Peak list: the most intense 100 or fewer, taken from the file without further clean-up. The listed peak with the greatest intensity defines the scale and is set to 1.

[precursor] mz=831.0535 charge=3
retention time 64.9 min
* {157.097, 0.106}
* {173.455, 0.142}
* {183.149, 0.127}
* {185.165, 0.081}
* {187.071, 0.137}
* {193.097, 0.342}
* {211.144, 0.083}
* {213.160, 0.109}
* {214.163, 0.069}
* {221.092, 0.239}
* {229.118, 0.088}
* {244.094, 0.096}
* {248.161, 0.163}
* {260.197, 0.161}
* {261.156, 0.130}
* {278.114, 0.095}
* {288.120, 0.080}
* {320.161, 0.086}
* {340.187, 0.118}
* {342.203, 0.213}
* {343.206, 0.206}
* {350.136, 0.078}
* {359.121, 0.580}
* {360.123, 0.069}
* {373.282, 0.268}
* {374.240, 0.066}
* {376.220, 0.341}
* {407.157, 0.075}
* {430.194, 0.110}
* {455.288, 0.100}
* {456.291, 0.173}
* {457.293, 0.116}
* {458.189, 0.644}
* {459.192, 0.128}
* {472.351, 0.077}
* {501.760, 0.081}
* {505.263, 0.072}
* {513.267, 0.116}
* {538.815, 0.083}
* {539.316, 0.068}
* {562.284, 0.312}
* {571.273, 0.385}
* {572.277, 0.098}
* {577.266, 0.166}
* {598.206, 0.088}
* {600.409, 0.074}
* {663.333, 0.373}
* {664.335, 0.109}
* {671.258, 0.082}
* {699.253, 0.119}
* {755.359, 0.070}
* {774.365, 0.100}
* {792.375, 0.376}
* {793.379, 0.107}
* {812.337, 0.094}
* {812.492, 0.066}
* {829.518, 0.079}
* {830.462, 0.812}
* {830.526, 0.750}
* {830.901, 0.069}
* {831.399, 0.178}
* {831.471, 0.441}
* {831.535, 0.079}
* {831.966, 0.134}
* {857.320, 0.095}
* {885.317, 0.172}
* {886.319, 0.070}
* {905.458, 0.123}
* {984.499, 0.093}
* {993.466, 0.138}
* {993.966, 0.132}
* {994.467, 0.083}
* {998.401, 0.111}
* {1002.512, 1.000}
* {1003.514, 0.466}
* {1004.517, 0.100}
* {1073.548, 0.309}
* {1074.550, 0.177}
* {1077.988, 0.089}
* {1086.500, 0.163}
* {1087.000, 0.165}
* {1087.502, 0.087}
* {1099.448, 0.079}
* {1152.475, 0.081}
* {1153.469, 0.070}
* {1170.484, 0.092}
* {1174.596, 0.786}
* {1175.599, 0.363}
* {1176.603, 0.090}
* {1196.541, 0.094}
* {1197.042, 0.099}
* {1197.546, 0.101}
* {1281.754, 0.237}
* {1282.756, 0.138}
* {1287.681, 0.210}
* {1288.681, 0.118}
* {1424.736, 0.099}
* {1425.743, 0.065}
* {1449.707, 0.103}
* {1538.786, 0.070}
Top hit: VGYGETC[Carbamidomethyl]DANHITAPIETGEGATK
Confidence: 99%
Chemical formula: C104H163N29O40S
Error: +2.2 ppm
Bond coverage: 17 of 23
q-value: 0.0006
Protein: 3-oxoacyl-[acyl-carrier-protein] synthase 2 (fabF, D5RC74)
Organism: Fusobacterium nucleatum
Observed mass: 2490.139 Da
Specificity: one end was not made by the enzyme
Ions assigned: y2 at 248.16 | y4 at 376.22 | y5 at 505.26 | y6 at 562.28 | y7 at 663.33 | y8 at 792.38 | y9 at 905.46 | y10 at 1002.51 | y10++ at 501.76 | y11 at 1073.55 | y12 at 1174.60 | y13 at 1287.68 | y14 at 1424.74 | y15 at 1538.79 | y19++ at 993.47 | y21++ at 1086.50 | y23++ at 1196.54 | b2 at 157.10 | b3 at 320.16 | y8-H2O at 774.37 | y10-H2O at 984.50 | int(GEG) at 244.09 | int(GYG) at 278.11 | int(GET) at 288.12 | int(PIE) at 340.19 | int(YGE) at 350.14 | int(GYGE) at 407.16 | y7 isotope at 664.34 | y8 isotope at 793.38 | y19++ isotope at 993.97 | y19++ 2nd isotope at 994.47 | y10 isotope at 1003.51 | y10 2nd isotope at 1004.52 | y11 isotope at 1074.55 | y21++ isotope at 1087.00 | y21++ 2nd isotope at 1087.50 | y12 isotope at 1175.60 | y12 2nd isotope at 1176.60 | y23++ isotope at 1197.04 | y23++ 2nd isotope at 1197.55 | y13 isotope at 1288.68 | y14 isotope at 1425.74

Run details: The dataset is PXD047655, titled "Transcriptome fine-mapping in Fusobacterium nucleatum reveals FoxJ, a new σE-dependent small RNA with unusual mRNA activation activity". Taxonomy: Fusobacterium nucleatum subsp. nucleatum ATCC 23726. Cleaved with trypsin. Fragmentation was carried out by HCD, with Orbitrap Fusion as the instrument.